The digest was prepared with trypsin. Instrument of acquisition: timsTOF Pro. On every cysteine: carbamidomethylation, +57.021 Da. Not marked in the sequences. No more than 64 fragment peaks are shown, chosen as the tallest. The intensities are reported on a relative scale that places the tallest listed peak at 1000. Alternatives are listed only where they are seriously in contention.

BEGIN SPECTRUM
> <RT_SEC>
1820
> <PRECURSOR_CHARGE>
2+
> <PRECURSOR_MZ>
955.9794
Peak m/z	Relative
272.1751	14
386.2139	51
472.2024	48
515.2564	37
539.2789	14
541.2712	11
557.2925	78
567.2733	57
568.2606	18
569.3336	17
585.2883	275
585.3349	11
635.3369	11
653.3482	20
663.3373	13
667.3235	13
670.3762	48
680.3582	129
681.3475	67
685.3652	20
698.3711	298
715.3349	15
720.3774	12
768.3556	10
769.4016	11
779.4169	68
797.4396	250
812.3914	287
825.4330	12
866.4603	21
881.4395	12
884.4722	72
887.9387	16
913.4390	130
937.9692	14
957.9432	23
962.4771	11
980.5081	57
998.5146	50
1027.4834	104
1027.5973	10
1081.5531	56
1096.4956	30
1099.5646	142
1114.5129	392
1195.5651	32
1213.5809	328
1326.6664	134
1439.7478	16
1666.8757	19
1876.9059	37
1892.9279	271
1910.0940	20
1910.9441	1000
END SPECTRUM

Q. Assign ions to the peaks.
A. y2 +PR = 272.18, y3 +N = 386.21, y4 +E = 515.26, y6 +EA = 715.33, y7 +P = 812.39, y8 +T = 913.44, y9 +N = 1027.48, y10 +S = 1114.51, y11 +V = 1213.58, y12 +I = 1326.67, y13 +L = 1439.75, y13++ = 720.38, y15 +IN = 1666.88, b4 = 472.20, b5 +L = 585.29, b6 +I = 698.37, b7 +V = 797.44, b8 +S = 884.47, b9 +N = 998.51, b10 +T = 1099.56, y10-H2O = 1096.50, y11-H2O = 1195.57, y15-NH3++ = 825.43, b5-H2O = 567.27, b5-NH3 = 568.26, b6-H2O = 680.36, b6-NH3 = 681.35, b8-H2O = 866.46, b9-H2O = 980.51, b10-H2O = 1081.55, a5 = 557.29, a6 = 670.38, precursor = 1910.94

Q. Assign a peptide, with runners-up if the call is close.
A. EDINLIVSNTPEAENPR
Estimated confidence: very high

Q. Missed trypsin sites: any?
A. None.